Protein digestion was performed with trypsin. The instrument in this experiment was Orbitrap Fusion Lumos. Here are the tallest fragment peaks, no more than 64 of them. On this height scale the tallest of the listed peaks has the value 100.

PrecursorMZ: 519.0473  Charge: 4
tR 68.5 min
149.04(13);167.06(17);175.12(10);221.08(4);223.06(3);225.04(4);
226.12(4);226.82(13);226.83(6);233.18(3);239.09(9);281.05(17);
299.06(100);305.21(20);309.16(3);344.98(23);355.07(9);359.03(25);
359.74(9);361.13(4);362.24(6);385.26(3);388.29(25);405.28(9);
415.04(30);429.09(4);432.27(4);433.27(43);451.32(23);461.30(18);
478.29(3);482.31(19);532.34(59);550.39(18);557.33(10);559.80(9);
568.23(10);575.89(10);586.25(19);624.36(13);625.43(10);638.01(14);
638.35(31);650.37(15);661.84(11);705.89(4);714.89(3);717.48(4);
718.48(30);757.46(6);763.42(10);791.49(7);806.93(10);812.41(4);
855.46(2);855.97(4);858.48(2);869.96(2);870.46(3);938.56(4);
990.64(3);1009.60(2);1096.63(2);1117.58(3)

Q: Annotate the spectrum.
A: {"175.12": "y1 +R", "385.26": "y3 +PL", "482.31": "y4 +P", "478.29": "y8++", "557.33": "y10++ +SA", "650.37": "y11++ +W", "714.89": "y12++ +E", "763.42": "y13++ +P", "806.93": "y14++ +S", "559.80": "b7++", "661.84": "b9++ +FG", "791.49": "y7-NH3", "938.56": "y8-NH3", "1009.60": "y9-NH3", "1096.63": "y10-NH3", "705.89": "y12-H2O++", "305.21": "whole tag"}

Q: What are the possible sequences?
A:
- (tmtpro)-RSPEWSAFGIRPPLR, 99%